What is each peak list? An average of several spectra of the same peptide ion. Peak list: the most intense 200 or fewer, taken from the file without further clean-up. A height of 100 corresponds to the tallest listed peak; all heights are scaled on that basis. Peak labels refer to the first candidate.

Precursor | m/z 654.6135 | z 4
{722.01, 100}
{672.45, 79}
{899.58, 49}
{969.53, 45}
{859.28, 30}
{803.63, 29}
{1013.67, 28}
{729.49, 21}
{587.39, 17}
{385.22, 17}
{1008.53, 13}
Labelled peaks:
* 672.45 = y6
* 969.53 = y8 +HC[Carbamidomethyl]
* 859.28 = y15++
* 899.58 = b9
Top candidate: VKL[Label:13C(6)]PAGDLVLYPSSSLHC[Carbamidomethyl]VTPVTR [low]

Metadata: The sample under study is from Escherichia coli. Fragmentation mode: HCD. MS2 resolution: low (0.5 m/z tolerance).